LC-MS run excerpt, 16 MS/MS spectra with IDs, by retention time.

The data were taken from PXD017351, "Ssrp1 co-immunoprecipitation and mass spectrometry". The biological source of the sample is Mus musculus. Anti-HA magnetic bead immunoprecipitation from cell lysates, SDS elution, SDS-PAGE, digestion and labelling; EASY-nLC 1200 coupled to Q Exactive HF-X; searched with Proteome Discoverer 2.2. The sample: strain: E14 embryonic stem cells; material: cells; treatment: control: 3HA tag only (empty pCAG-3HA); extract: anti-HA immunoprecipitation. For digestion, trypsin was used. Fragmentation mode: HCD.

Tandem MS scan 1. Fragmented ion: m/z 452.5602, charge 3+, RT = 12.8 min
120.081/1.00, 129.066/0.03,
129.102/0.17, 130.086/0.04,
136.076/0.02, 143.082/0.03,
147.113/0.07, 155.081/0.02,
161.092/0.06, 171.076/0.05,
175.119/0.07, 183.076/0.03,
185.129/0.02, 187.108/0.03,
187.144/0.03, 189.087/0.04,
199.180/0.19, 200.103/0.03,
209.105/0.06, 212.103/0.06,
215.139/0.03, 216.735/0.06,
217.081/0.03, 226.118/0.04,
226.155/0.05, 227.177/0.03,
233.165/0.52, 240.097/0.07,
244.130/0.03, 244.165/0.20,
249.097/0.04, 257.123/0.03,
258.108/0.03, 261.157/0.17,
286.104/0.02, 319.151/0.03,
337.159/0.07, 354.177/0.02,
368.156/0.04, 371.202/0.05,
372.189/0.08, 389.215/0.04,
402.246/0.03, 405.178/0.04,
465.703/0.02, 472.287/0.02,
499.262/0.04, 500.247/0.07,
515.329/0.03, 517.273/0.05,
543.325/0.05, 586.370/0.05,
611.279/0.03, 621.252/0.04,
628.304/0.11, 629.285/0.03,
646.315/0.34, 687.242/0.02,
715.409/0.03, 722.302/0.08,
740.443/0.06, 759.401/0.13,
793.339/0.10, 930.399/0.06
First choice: LLAQHATSEC[+58.0055]PK - 90%
Peaks accounted for: y2 = 244.17, a2 = 199.18, y1-H2O = 129.10, y7 = 793.34, y6 = 722.30, y1 = 147.11, y8 = 930.40, y2-H2O = 226.16, y3 = 405.18, y1-NH3 = 130.09, y5 = 621.25, b2 = 227.18, y8++ = 465.70
Probable second peptide in the scan: TSEALVQR (2+), giving y1 = 175.12, b2 = 189.09, y3 = 402.25, y4 = 515.33, y5 = 586.37, y6 = 715.41

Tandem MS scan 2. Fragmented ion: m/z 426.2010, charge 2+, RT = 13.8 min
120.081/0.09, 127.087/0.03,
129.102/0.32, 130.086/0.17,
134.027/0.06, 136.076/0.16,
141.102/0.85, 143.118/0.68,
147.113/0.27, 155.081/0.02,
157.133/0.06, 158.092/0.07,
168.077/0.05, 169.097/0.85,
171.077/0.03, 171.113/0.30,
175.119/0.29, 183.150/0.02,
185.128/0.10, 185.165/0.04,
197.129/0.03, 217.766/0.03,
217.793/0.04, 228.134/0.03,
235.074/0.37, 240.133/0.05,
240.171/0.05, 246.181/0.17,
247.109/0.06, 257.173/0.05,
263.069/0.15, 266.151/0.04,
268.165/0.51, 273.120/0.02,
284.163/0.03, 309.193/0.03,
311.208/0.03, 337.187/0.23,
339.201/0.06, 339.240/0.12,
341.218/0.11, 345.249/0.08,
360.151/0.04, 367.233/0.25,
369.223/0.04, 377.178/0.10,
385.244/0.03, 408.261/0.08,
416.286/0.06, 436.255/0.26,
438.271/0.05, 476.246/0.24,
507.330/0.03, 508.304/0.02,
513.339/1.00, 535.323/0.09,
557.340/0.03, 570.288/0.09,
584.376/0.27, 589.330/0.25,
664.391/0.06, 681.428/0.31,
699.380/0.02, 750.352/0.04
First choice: TC[+58.0055]IVSDR - 90%
Peaks accounted for: a2 = 235.07, y1 = 175.12, y5 = 589.33, y4 = 476.25, b2 = 263.07, y3 = 377.18, y1-NH3 = 158.09, y3-NH3 = 360.15, y6 = 750.35, y2-NH3 = 273.12
Probable second peptide in the scan: VAPAPAVVK (2+), giving y1 = 147.11, b2 = 171.11, y2 = 246.18, b3 = 268.17, b4 = 339.20, y3 = 345.25, y4 = 416.29, b5 = 436.26, y5 = 513.34, y6 = 584.38, y7 = 681.43

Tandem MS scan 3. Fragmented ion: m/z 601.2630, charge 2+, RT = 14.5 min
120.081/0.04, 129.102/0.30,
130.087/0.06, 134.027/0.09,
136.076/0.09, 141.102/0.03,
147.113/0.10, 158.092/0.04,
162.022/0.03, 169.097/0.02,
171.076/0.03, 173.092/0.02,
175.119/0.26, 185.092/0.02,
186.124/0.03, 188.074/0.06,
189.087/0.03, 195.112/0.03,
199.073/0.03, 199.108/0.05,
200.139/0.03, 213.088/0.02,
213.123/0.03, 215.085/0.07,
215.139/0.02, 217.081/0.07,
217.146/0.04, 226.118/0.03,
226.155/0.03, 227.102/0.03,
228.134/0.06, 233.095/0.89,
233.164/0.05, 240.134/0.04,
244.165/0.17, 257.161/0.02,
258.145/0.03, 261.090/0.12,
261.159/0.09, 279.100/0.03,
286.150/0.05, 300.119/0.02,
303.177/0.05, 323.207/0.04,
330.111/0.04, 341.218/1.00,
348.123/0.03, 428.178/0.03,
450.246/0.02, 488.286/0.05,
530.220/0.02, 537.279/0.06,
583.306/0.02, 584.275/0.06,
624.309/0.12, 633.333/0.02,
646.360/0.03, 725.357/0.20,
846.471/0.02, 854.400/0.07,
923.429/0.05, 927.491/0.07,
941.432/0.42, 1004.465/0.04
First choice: C[+58.0055]VSETSSFQR - 90%
Peaks accounted for: a2 = 233.10, y8 = 941.43, y1 = 175.12, y6 = 725.36, b2 = 261.09, y5 = 624.31, a1 = 134.03, y7 = 854.40, internal SE = 217.08, y4 = 537.28, y8-H2O = 923.43, y2 = 303.18, y2-NH3 = 286.15, F immonium = 120.08, b3-H2O = 330.11, y1-NH3 = 158.09, internal TS = 189.09, internal TS-H2O = 171.08, internal SE-H2O = 199.07, b3 = 348.12, y3 = 450.25

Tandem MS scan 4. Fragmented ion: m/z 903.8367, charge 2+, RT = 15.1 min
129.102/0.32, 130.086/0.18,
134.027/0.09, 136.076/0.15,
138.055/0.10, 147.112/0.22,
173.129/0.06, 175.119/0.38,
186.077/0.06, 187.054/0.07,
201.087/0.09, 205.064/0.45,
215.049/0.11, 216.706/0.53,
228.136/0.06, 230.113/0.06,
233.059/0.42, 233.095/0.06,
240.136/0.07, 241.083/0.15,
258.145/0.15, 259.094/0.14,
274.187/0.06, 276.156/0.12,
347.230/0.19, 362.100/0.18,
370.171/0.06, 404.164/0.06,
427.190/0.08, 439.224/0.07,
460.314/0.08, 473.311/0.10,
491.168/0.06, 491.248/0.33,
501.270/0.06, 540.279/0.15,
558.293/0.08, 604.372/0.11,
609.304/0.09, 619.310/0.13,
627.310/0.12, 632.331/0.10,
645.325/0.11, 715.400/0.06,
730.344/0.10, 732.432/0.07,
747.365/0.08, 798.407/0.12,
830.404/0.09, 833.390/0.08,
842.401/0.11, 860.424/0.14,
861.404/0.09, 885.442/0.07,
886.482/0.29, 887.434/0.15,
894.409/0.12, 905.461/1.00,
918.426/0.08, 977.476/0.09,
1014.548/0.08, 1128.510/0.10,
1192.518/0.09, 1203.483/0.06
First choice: C[+58.0055]AEENC[+58.0055]FM[+15.9949]QQSQEK - 90%
Peaks accounted for: a2 = 205.06, b2 = 233.06, y4 = 491.25, y1-H2O = 129.10, y1 = 147.11, y1-NH3 = 130.09, b3 = 362.10, y2-H2O = 258.15, y5 = 619.31, y2 = 276.16, y7 = 894.41, b2-H2O = 215.05, y6-NH3 = 730.34, a1 = 134.03, y7-CH4SO = 830.40, y8-CH4SO = 977.48, y6 = 747.37, internal M[+15.9949]QQ = 404.16

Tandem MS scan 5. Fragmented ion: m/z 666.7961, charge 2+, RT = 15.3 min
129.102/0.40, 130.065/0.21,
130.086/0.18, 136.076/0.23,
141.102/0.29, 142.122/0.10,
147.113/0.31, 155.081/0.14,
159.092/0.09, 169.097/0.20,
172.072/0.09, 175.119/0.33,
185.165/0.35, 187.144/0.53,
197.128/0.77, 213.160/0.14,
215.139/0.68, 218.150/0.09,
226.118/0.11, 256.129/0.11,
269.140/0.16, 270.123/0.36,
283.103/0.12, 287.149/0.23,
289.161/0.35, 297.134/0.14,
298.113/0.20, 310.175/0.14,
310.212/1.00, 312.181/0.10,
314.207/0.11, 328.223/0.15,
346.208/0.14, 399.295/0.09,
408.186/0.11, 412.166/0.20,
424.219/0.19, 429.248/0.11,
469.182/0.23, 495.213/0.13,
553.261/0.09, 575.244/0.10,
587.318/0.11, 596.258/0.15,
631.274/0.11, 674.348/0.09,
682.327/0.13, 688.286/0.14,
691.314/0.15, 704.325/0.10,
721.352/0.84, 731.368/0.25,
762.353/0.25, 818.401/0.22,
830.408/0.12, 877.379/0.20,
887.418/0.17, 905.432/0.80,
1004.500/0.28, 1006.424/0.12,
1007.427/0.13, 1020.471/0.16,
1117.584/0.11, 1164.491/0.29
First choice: APGTEDASWENR - 99%
Peaks accounted for: y2 = 289.16, y1 = 175.12, y10 = 1164.49, a2 = 141.10, y6 = 762.35, b2 = 169.10, y7 = 877.38, y5 = 691.31, y8 isotope = 1007.43, y8 = 1006.42, y11++ = 631.27, b3 = 226.12, W immonium = 159.09

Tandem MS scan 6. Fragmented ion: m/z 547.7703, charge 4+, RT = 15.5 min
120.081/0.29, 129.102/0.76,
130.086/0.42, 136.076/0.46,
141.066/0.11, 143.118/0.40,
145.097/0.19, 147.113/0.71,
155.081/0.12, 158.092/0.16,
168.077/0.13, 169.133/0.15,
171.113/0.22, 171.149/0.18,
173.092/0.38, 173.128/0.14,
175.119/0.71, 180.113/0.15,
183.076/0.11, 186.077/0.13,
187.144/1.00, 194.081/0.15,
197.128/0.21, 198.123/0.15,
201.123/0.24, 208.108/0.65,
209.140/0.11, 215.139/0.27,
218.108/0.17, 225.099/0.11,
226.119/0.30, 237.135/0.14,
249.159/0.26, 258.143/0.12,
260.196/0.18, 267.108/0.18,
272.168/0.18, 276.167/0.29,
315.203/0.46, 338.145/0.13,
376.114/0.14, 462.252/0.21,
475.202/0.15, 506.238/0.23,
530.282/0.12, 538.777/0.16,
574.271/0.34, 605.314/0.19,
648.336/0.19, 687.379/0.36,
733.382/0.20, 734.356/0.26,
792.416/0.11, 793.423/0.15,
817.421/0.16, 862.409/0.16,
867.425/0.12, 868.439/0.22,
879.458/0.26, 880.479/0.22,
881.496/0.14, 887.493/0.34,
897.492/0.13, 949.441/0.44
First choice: VAEHHVATLSGHSQEVC[+58.0055]GLR - 90%
Peaks accounted for: y1 = 175.12, y8 = 949.44, a2 = 143.12, b5 = 574.27, y6 = 734.36, y4 = 506.24, b2 = 171.11, y5 = 605.31, y7 = 862.41, y1-NH3 = 158.09, y16-H2O++ = 867.43

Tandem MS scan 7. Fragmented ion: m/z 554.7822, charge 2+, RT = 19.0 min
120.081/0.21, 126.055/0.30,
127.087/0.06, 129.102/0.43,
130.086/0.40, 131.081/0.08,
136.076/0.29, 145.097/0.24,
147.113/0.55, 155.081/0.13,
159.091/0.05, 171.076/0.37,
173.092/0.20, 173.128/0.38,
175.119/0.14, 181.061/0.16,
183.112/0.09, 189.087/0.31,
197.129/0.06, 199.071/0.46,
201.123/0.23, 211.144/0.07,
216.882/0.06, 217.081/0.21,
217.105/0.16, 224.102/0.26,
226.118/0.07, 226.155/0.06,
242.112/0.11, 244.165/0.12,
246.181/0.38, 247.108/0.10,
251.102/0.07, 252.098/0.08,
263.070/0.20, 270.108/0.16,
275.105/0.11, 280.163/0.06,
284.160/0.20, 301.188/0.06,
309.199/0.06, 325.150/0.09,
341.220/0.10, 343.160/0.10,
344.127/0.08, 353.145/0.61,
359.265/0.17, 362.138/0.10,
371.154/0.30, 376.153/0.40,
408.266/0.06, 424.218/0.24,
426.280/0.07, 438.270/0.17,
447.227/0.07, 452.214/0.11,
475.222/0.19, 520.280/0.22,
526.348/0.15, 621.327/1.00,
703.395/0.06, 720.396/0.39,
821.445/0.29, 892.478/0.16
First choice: ESATVTC[+58.0055]LVK - 90%
Peaks accounted for: y5 = 621.33, y1 = 147.11, b2-H2O = 199.07, y1-H2O = 129.10, internal TC[+58.0055]L = 376.15, y1-NH3 = 130.09, y6 = 720.40, y2 = 246.18, a2 = 189.09, b4-H2O = 371.15, y7 = 821.45, y4 = 520.28, b2 = 217.08, internal VTC[+58.0055]L = 475.22, y3 = 359.27, b3-H2O = 270.11, y8 = 892.48, internal VTC[+58.0055] = 362.14, internal VTC[+58.0055]-H2O = 344.13

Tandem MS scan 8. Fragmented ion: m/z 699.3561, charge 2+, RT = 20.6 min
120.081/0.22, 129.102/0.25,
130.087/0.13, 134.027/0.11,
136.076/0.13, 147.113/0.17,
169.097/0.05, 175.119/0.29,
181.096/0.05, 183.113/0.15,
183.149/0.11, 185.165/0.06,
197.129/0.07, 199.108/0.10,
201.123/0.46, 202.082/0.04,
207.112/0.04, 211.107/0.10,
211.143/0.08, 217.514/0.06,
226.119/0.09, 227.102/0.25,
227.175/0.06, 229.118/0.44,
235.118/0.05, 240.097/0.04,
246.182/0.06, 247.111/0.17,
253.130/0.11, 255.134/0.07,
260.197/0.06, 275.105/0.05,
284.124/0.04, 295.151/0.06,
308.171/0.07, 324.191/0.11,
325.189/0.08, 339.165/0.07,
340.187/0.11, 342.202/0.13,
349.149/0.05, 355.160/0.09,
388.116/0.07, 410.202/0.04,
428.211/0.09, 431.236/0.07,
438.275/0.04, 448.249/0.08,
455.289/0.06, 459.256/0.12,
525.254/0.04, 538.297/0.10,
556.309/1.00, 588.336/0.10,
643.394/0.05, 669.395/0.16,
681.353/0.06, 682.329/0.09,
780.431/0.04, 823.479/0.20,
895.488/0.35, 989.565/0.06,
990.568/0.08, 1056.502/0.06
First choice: EVLC[+58.0055]PELPPGSAK - 90%
Peaks accounted for: y6 = 556.31, a2 = 201.12, b2 = 229.12, y9 = 895.49, y1-H2O = 129.10, internal PE = 227.10, internal LC[+58.0055]-CO = 247.11, y1 = 147.11, y7 = 669.40, y1-NH3 = 130.09, b3 = 342.20, y5 = 459.26, internal LP-CO = 183.15, b3-H2O = 324.19, internal PEL = 340.19, y6-H2O = 538.30, b2-H2O = 211.11, internal PE-CO = 199.11, y9++ = 448.25, internal LP = 211.14, internal PPGS = 339.17, internal C[+58.0055]PE = 388.12, y10 = 1056.50, internal LC[+58.0055] = 275.11, y8-H2O = 780.43, internal PPGSA = 410.20

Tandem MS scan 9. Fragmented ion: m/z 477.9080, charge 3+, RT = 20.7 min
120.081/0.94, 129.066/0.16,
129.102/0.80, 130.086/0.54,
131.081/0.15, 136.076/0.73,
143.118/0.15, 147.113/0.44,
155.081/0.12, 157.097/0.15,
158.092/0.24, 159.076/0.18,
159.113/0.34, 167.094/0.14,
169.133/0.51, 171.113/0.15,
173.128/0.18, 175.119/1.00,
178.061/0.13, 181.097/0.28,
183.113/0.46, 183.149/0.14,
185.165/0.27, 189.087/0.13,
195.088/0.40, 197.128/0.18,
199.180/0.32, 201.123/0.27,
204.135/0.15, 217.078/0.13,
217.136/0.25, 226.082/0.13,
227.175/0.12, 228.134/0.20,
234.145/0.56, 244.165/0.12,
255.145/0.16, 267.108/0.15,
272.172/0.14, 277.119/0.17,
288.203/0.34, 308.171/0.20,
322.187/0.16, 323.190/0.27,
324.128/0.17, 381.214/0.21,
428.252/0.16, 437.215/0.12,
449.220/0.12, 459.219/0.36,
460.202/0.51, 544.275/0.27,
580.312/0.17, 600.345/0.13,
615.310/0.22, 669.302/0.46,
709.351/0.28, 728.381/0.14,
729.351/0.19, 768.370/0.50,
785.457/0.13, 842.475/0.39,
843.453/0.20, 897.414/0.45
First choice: GAVLGHEVGYC[+58.0055]IR - 90%
Peaks accounted for: y1 = 175.12, Y immonium = 136.08, y6 = 768.37, y5 = 669.30, y7 = 897.41, y2 = 288.20, y1-NH3 = 158.09, b3 = 228.13, internal LGH = 308.17, internal GHE = 324.13, b2 = 129.07, internal LGHE = 437.22, y3 = 449.22

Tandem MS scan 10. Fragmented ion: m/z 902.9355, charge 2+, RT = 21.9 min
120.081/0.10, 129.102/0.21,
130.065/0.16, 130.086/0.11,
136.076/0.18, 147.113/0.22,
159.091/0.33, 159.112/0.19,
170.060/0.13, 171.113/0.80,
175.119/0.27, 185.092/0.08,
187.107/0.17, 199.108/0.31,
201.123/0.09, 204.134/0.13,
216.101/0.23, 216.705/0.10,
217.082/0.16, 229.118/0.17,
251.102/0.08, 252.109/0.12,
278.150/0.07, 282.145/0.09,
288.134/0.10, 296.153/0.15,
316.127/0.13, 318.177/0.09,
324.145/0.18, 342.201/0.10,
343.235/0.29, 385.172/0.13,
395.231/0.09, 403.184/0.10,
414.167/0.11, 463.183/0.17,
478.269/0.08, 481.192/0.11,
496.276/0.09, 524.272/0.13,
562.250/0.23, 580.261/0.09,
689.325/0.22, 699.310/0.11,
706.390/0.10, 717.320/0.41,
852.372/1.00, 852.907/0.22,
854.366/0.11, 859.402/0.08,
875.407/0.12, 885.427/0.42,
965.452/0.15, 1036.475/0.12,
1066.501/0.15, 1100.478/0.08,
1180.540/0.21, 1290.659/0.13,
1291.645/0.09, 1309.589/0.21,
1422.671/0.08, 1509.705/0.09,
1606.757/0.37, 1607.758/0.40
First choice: TPPSLENTLPQC[+58.0055]YQR - 90%
Peaks accounted for: y6 = 852.37, a2 = 171.11, y13 isotope = 1607.76, y13 = 1606.76, b2 = 199.11, y1 = 175.12, y9 = 1180.54, y10 = 1309.59, Y immonium = 136.08, y7 = 965.45, y8 = 1066.50, internal PPSLE = 524.27, b5 = 496.28, internal PPS = 282.15, y12 = 1509.71, internal PPSL = 395.23, b5-H2O = 478.27, y11 = 1422.67, b3-H2O = 278.15

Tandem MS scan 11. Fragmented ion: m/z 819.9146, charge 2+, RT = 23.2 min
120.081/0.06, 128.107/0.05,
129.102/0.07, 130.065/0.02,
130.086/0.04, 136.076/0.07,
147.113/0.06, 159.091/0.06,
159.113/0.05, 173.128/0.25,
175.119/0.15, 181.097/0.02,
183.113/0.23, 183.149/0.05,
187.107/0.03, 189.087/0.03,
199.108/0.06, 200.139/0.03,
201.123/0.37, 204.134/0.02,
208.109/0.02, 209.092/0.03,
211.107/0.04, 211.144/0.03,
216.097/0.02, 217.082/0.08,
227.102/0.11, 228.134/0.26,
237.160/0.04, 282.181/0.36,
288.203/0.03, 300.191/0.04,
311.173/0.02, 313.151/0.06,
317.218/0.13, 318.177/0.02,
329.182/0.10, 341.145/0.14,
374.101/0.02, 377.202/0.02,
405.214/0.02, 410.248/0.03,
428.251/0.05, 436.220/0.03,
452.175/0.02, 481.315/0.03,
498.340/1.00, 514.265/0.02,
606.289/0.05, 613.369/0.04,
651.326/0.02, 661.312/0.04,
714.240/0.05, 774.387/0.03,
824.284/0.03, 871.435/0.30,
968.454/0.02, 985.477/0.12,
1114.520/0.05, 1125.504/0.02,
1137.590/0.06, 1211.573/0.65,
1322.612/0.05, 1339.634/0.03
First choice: VTVQPENPC[+58.0055]DPLLR - 90%
Peaks accounted for: y4 = 498.34, y10 = 1211.57, b2 = 201.12, b3-H2O = 282.18, y7 = 871.44, internal VQ = 228.13, a2 = 173.13, b2-H2O = 183.11, y1 = 175.12, internal PEN = 341.15, y8 = 985.48, internal PE = 227.10, internal TVQ = 329.18, internal PE-CO = 199.11, internal PL-CO = 183.15, y11-NH3 = 1322.61, b4 = 428.25, y9 = 1114.52, y10++ = 606.29, internal PENPC[+58.0055]D = 714.24, y11-H2O++ = 661.31, y5 = 613.37, b3 = 300.19, y11 = 1339.63, internal PE-H2O = 209.09, y4-NH3 = 481.32, internal PL = 211.14, y2 = 288.20, y6 = 774.39, internal VQ-CO = 200.14, y7++ = 436.22, y8-NH3 = 968.45, internal PC[+58.0055]D = 374.10, internal TVQ-H2O = 311.17

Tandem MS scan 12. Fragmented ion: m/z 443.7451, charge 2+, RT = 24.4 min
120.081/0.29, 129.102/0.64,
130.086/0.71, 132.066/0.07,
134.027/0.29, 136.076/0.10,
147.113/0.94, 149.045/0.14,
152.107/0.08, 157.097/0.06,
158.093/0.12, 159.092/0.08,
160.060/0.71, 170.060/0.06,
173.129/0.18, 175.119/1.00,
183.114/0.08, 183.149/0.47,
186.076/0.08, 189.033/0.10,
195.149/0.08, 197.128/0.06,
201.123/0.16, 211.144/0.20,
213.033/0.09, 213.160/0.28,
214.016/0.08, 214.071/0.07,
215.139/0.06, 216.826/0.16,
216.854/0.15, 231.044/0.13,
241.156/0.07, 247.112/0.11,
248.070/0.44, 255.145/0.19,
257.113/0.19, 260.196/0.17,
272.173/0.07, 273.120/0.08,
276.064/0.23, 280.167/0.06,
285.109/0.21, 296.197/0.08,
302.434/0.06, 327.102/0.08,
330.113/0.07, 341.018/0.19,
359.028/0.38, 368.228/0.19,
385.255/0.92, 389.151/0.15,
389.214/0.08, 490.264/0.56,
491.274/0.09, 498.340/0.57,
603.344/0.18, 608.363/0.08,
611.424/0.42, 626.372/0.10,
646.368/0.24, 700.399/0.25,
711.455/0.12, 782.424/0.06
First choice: NC[+58.0055]LLPLR - 90%
Peaks accounted for: y1 = 175.12, y3 = 385.26, y4 = 498.34, a2 = 248.07, y5 = 611.42, b2 = 276.06, y3-NH3 = 368.23, b3 = 389.15, y1-NH3 = 158.09

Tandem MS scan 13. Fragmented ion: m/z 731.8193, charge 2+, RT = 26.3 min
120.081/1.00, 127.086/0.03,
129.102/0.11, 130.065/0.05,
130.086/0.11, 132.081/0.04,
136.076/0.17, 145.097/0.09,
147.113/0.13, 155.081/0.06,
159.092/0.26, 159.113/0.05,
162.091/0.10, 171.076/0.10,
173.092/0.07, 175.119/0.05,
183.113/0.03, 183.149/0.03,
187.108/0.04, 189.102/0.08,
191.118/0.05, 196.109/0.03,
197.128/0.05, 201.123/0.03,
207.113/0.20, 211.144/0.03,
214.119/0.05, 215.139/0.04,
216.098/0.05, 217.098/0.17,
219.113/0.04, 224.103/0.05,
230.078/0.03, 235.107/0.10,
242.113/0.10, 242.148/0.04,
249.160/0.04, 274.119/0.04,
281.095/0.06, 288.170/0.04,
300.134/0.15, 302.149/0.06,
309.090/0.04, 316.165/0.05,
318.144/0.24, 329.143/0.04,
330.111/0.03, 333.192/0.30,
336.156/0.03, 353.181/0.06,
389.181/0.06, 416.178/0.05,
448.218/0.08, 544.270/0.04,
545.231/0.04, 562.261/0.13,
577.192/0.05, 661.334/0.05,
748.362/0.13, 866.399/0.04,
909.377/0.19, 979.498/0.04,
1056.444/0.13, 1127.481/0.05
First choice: FSTAFC[+58.0055]SVNDWK - 90%
Peaks accounted for: F immonium = 120.08, y2 = 333.19, W immonium = 159.09, b3-H2O = 318.14, a2 = 207.11, y7 = 909.38, b2-H2O = 217.10, y1 = 147.11, y4 = 562.26, y6 = 748.36, y8 = 1056.44, y1-H2O = 129.10, y1-NH3 = 130.09, b2 = 235.11, internal TA-CO = 145.10, y3 = 448.22, internal TA = 173.09, b4-H2O = 389.18, internal FC[+58.0055]-CO = 281.10, internal TA-H2O = 155.08, y9 = 1127.48, y2-NH3 = 316.17, internal SVND = 416.18, internal AF-CO = 191.12, internal VN = 214.12, y5 = 661.33, internal SV-CO = 159.11, internal VND = 329.14, y4-NH3 = 545.23, internal SV = 187.11, internal AF = 219.11, internal FC[+58.0055] = 309.09, internal ND = 230.08, b3 = 336.16

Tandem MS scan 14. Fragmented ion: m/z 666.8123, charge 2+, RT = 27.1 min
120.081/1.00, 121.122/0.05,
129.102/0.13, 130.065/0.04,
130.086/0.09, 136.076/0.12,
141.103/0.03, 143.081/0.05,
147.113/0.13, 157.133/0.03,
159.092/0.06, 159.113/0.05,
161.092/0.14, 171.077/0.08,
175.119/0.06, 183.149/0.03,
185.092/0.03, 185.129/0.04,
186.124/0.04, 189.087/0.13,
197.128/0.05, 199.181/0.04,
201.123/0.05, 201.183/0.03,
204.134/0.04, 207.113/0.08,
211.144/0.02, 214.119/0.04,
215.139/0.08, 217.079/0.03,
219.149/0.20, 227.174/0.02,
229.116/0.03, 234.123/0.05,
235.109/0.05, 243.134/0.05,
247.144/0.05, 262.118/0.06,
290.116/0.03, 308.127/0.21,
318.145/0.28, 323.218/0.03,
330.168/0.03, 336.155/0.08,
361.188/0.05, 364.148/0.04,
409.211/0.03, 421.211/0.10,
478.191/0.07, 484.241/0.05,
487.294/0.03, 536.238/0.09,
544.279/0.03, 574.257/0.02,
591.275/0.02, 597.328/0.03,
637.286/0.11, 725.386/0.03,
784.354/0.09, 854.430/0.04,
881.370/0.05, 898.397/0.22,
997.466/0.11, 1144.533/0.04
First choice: TSFVNFTDIC[+58.0055]K - 90%
Peaks accounted for: F immonium = 120.08, b3-H2O = 318.15, y7 = 898.40, y2 = 308.13, internal FV-CO = 219.15, a2 = 161.09, y1-H2O = 129.10, b2 = 189.09, y1 = 147.11, y5 = 637.29, y8 = 997.47, y3 = 421.21, y6 = 784.35, y1-NH3 = 130.09, y4 = 536.24, b3 = 336.16, b2-H2O = 171.08, internal SF-CO = 207.11, internal NFTD = 478.19, internal NF = 262.12, internal FV = 247.14, internal NF-CO = 234.12, internal DI-CO = 201.12, internal FVN = 361.19, internal SF = 235.11, y7-NH3 = 881.37, y9 = 1144.53, internal VN = 214.12, internal VN-CO = 186.12, internal FTD = 364.15, y2-H2O = 290.12, internal DI = 229.12, internal TDI = 330.17

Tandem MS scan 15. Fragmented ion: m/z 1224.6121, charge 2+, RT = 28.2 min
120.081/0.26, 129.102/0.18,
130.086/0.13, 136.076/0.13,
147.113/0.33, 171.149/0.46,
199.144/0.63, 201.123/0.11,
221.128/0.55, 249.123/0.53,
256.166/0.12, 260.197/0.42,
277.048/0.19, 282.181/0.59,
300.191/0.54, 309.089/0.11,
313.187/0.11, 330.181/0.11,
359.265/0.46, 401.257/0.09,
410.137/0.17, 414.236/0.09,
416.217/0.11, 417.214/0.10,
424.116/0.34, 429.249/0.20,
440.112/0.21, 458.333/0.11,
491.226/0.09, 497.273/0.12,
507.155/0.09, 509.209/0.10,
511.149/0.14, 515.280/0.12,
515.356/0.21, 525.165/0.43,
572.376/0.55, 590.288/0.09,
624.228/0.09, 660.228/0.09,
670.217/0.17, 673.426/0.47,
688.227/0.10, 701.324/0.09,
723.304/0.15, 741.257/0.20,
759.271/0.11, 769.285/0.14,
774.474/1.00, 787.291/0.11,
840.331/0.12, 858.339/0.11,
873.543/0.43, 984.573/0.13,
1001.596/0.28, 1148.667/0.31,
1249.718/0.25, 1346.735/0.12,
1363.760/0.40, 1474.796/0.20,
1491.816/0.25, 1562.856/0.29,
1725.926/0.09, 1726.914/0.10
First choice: VVTFC[+58.0055]DYAQNTFQVTTGGVVLK - 90%
Peaks accounted for: y8 = 774.47, b2 = 199.14, b3-H2O = 282.18, y6 = 572.38, internal TF-CO = 221.13, b3 = 300.19, internal TF = 249.12, y7 = 673.43, a2 = 171.15, y3 = 359.27, y9 = 873.54, internal TFC[+58.0055]D = 525.17, y2 = 260.20, y13 = 1363.76, internal FC[+58.0055]D = 424.12, y1 = 147.11, y11 = 1148.67, y15 = 1562.86, y10 = 1001.60, F immonium = 120.08, y12 = 1249.72, y14 = 1491.82, y5 = 515.36, internal C[+58.0055]DY = 440.11, b4-H2O = 429.25, y14-NH3 = 1474.80, internal C[+58.0055]D = 277.05, y1-H2O = 129.10, internal TFC[+58.0055] = 410.14, b6 = 723.30, internal C[+58.0055]DYA = 511.15, y1-NH3 = 130.09, y10-NH3 = 984.57, Y immonium = 136.08, y13-NH3 = 1346.74, internal GVV = 256.17, internal VT = 201.12, internal FC[+58.0055] = 309.09, y4 = 458.33, internal GGVV = 313.19, internal VTFC[+58.0055] = 509.21, internal QNTF = 491.23, y16 = 1725.93

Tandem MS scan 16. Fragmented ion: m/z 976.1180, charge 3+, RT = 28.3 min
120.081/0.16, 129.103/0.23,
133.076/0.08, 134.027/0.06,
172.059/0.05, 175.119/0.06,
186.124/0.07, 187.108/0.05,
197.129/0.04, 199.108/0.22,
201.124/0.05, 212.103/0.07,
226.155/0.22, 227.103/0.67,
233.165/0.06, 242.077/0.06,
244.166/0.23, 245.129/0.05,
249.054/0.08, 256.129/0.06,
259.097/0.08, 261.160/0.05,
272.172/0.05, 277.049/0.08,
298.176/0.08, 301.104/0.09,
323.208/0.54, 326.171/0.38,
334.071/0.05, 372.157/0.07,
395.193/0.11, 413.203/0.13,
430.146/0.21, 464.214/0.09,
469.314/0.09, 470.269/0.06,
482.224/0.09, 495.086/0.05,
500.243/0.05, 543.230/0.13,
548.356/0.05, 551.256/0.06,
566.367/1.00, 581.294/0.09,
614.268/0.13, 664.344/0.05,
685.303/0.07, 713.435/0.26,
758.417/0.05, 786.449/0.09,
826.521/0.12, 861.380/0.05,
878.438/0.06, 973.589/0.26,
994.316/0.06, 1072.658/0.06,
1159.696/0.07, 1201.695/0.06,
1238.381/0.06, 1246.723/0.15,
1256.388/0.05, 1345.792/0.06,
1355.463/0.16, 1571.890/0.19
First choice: DC[+58.0055]GC[+58.0055]KPC[+58.0055]IC[+58.0055]TVPEVSSVFIFPPKPK - 90%
Peaks accounted for: y5 = 566.37, internal PE = 227.10, internal PPK = 323.21, internal VPE = 326.17, y8 = 973.59, y6 = 713.44, y2 = 244.17, y1-H2O = 129.10, internal PE-CO = 199.11, y2-H2O = 226.16, y14 = 1571.89, F immonium = 120.08, b11 = 1355.46, y11 = 1246.72, internal PEVS = 413.20, y7 = 826.52, y4 = 469.31, y14++ = 786.45, a2 = 249.05, internal TVP = 298.18, b2 = 277.05, y10 = 1159.70, internal PC[+58.0055]I = 372.16, internal FI-CO = 233.17, y9 = 1072.66, y12 = 1345.79, b10-H2O = 1238.38, internal FP = 245.13, internal VS = 187.11, internal FI = 261.16, b3 = 334.07, b4 = 495.09, internal TV = 201.12, b10 = 1256.39, internal VP = 197.13